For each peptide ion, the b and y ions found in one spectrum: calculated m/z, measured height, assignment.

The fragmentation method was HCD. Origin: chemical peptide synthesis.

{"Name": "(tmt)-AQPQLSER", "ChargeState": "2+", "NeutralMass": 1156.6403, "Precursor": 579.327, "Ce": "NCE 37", "productMz": [175.119,301.207,429.266,654.377,729.389,767.461,854.493,857.448,983.536], "rel_int": [88,42,100,42,59,17,15,23,23], "label": ["y1","b1","b2","b4","y6","b5","b6","y7","b7"]}

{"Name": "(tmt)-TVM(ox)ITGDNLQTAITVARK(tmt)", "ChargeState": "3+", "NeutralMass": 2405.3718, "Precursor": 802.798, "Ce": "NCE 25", "productMz": [331.218,351.745,376.276,430.286,458.811,494.329,544.853,577.322,603.414,608.882,665.424,690.406,702.482,722.446,779.959,791.453,808.470,848.475,858.994,915.536,916.614,963.502,987.651,989.054,1016.059,1038.588,1077.545,1088.699,1190.629,1216.757,1318.687,1830.065], "rel_int": [36,4,38,40,5,6,9,17,8,10,7,27,7,100,9,21,33,6,51,28,16,36,11,29,10,25,15,19,8,10,6,4], "label": ["b1","y4^2","y1","b2","y6^2","y7^2","y8^2","b3","y3","y9^2","y10^2","b4","y4","y11^2","y12^2","b5","y13^2","b6","y14^2","y15^2","y6","b7","y7","y16^2","b17^2","y17^2","b8","y8","b9","y9","b10","y15"]}

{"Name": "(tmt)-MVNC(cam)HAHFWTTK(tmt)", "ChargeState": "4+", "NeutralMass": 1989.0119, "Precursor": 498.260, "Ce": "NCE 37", "productMz": [239.165,360.507,361.211,376.276,436.209,460.279,471.557,471.728,477.323,505.239,540.257,574.322,578.371,613.792,628.841,734.353,764.450,871.412,911.519,942.449], "rel_int": [4,4,14,82,41,16,6,50,100,2,77,21,96,23,2,30,17,26,4,49], "label": ["y2^2","b7^3","b1","y1","b5^2","b2","b9^3","b6^2","y2","b10^3","b7^2","b3","y3","b8^2","y8^2","b4","y4","b5","y5","b6"]}

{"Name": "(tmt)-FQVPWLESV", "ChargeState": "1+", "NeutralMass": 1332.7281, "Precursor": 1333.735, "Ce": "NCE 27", "productMz": [377.239,505.297,604.366,701.418,730.377,829.445,887.498,957.504,1000.582,1129.624,1216.656], "rel_int": [4,28,100,3,17,3,12,1,15,17,6], "label": ["b1","b2","b3","b4","y6","y7","b5","y8","b6","b7","b8"]}

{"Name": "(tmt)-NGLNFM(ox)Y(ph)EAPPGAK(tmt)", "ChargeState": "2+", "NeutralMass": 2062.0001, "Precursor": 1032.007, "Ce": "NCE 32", "productMz": [344.213,376.276,401.235,447.313,504.334,514.319,601.387,628.362,698.440,769.477,775.430,898.520,922.465,1141.549,1288.585,1294.538,1365.575,1435.653,1462.628,1549.696,1719.802], "rel_int": [13,27,10,7,7,19,20,19,100,20,12,4,4,2,2,5,12,2,1,2,1], "label": ["b1","y1","b2","y2","y3","b3","y4","b4","y5","y6","b5","y7","b6","y8","y9","b8","b9","y10","b10","y11","y13"]}

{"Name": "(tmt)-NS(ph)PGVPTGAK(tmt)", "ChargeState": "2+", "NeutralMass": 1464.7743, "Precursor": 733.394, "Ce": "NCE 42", "productMz": [344.213,351.721,376.276,447.313,504.334,511.211,605.382,665.286,702.435,764.354,801.503,858.525,955.577], "rel_int": [38,3,28,9,21,6,10,5,100,5,6,3,19], "label": ["b1","y5^2","y1","y2","y3","b2","y4","b4","y5","b5","y6","y7","y8"]}

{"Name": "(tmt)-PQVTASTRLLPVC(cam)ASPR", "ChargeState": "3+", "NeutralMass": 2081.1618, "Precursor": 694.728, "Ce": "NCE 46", "productMz": [175.119,272.172,430.241,455.282,535.811,554.350,590.271,592.353,648.896,655.398,726.435,746.956,786.393,813.467,826.971,899.477,954.532,1012.561], "rel_int": [100,59,27,69,30,56,26,18,41,44,39,19,90,31,18,24,12,20], "label": ["y1","y2","y4","b2","b8^2","b3","y5","b9^2","b10^2","b4","b5","b12^2","y7","b6","b13^2","y8","b16^2","y9"]}

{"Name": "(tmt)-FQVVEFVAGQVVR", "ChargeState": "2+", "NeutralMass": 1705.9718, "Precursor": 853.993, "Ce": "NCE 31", "productMz": [175.119,274.187,373.256,377.239,501.314,505.297,558.336,604.366,629.373,703.434,728.441,832.477,875.510,979.545,1004.552,1078.613,1103.621,1149.651,1202.689,1330.748], "rel_int": [88,8,7,100,4,90,17,79,25,43,15,54,30,21,22,13,28,5,17,9], "label": ["y1","y2","y3","b1","y4","b2","y5","b3","y6","b4","y7","b5","y8","b6","y9","b7","y10","b8","y11","y12"]}

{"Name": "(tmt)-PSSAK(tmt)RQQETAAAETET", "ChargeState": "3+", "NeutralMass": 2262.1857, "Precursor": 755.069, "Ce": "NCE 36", "productMz": [120.066,249.108,350.156,414.255,543.345,572.324,735.925,786.449,821.967,857.486,893.005,957.526,1008.050,1072.571], "rel_int": [20,5,5,4,6,37,14,19,39,77,68,100,21,10], "label": ["y1","y2","y3","b2","b6^2","b4","b9^2","b10^2","b11^2","b12^2","b13^2","b14^2","b15^2","b16^2"]}

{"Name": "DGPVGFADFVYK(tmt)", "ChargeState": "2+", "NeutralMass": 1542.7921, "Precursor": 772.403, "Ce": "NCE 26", "productMz": [270.108,369.177,376.276,426.198,539.339,573.267,638.407,644.304,686.379,759.331,785.476,900.503,971.540,1005.468,1118.608,1175.630], "rel_int": [35,18,58,20,100,27,59,22,45,9,39,66,95,21,39,92], "label": ["b3","b4","y1","b5","y2","b6","y3","b7","y10^2","b8","y4","y5","y6","b10","y7","y8"]}

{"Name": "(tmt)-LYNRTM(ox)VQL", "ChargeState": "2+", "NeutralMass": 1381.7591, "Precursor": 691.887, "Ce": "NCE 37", "productMz": [132.102,260.160,343.254,359.229,388.734,439.258,506.318,512.776,562.310,620.361,626.339,776.462,1040.519], "rel_int": [10,31,100,6,46,24,34,17,8,39,29,7,11], "label": ["y1","y2","b1","y3","b4^2","b5^2","b2","b6^2","b7^2","b3","b8^2","b4","y8"]}

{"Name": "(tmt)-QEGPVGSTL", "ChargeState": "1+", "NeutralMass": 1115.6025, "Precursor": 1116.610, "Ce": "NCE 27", "productMz": [358.229,487.271,544.293,573.324,630.346,641.346,740.414,759.388,797.435,884.468,985.515], "rel_int": [50,100,48,13,15,7,96,14,38,46,43], "label": ["b1","b2","b3","y6","y7","b4","b5","y8","b6","b7","b8"]}

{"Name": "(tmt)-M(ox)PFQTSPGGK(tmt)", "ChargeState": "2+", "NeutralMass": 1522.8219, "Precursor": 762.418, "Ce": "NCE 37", "productMz": [376.276,377.206,433.297,490.319,587.371,621.327,674.403,749.385,775.451,850.433,903.510,937.465,1050.578,1147.631], "rel_int": [16,31,8,7,100,3,39,3,31,2,11,3,5,41], "label": ["y1","b1","y2","y3","y4","b3","y5","b4","y6","b5","y7","b6","y8","y9"]}